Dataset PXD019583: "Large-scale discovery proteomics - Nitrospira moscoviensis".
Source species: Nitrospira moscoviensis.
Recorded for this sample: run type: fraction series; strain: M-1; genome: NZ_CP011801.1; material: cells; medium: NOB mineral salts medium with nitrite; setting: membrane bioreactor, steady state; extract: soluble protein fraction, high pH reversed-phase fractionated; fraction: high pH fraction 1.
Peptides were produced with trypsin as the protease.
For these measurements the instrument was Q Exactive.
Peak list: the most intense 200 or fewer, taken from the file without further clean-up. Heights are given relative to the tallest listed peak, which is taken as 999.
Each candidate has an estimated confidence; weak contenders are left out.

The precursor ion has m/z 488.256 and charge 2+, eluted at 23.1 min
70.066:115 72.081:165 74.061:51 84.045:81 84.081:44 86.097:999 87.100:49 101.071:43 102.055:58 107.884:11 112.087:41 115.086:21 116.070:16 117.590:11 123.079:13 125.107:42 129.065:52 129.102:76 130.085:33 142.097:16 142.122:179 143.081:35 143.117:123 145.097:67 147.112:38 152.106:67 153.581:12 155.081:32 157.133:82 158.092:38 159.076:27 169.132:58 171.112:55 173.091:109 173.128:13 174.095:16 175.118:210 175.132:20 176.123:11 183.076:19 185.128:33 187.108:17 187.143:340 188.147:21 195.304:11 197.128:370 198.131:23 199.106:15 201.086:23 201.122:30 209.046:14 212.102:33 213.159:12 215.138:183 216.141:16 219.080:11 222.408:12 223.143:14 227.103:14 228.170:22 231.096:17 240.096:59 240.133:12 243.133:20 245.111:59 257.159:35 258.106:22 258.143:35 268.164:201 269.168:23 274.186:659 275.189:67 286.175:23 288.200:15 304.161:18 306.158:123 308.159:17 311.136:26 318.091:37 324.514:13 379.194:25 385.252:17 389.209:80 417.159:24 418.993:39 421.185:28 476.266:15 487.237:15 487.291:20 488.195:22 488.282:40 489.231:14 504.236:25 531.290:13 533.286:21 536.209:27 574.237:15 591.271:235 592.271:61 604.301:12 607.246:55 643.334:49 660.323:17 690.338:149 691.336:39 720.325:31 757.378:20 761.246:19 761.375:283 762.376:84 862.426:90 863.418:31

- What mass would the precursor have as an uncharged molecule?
  974.497 Da, from (m/z − 1.00728) × 2.

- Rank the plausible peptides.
  LTAVSDDVR 99%

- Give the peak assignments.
  72.08 [V immonium] | 74.06 [T immonium] | 86.10 [L/I immonium] | 87.10 [L/I immonium isotope] | 112.09 [R-NH3 immonium] | 143.12 [internal-AV-CO] | 145.10 [internal-TA-CO] | 155.08 [internal-TA-H2O] | 158.09 [y1-NH3] | 171.11 [internal-AV] | 173.09 [internal-TA] | 174.10 [internal-TA isotope] | 175.12 [y1] | 176.12 [y1 isotope] | 187.11 [internal-VS] | 187.14 [a2] | 188.15 [a2 isotope] | 197.13 [b2-H2O] | 198.13 [b2-H2O isotope] | 215.14 [b2] | 216.14 [b2 isotope] | 240.13 [internal-AVS-H2O] | 257.16 [y2-NH3] | 258.14 [internal-AVS] | 268.16 [b3-H2O] | 269.17 [b3-H2O isotope] | 274.19 [y2] | 275.19 [y2 isotope] | 286.18 [b3] | 318.09 [internal-SDD] | 389.21 [y3] | 417.16 [internal-VSDD] | 504.24 [y4] | 591.27 [y5] | 592.27 [y5 isotope] | 690.34 [y6] | 691.34 [y6 isotope] | 761.38 [y7] | 762.38 [y7 isotope] | 862.43 [y8]